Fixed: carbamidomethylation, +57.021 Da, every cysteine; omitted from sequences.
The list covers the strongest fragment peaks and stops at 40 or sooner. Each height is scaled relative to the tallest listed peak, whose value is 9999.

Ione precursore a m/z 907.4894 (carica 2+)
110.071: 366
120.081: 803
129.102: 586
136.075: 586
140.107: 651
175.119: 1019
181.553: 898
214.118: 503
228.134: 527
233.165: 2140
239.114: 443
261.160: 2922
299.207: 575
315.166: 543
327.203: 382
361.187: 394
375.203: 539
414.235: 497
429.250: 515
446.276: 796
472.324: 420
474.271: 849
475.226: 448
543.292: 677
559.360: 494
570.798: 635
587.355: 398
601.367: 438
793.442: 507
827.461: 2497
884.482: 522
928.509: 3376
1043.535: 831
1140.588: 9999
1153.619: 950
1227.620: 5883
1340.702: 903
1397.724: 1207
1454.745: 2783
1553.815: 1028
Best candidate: IFVGGLSPDTPEEK(+56.03)IR
Assignment confidence: 90%
Mods: propionylation on K14 | Precursor error: +1.1 ppm | Intensity explained: 83% | Backbone bonds with an ion: 12 of 15 | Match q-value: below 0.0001 | From protein: Heterogeneous nuclear ribonucleoprotein D0 (HNRNPD, Q14103) | Species: Homo sapiens | Neutral mass: 1812.964 Da | Order taken from the database: I1-F2, P11-E12, K14-I15
Assignments:
y9: 1140.588
y10: 1227.620
y7: 928.509
b2: 261.160
y13: 1454.745
y6: 827.461
a2: 233.165
y12: 1397.724
y14: 1553.815
y1: 175.119
y11: 1340.702
b5: 474.271
y8: 1043.535
Imm-F: 120.081
a5: 446.276
y9^2: 570.798
internal GGLS: 315.166
internal GGL: 228.134
internal VGG: 214.118
a6: 559.360
y4: 601.367
y3: 472.324
b6: 587.355
internal FVGG: 361.187
internal VGGL: 327.203

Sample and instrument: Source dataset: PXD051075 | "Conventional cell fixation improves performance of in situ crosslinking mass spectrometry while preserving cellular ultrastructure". Organisms in this study: Escherichia coli and Homo sapiens. Conditions of this sample: strain: A549; material: cells; treatment: 4% formaldehyde fixation; dose: 1 mM labeling reagent; time: 30 min labeling; medium: Ham's F-12K with 10% FBS. Digestion protease: trypsin. How were the spectra acquired? On Orbitrap Eclipse, using HCD.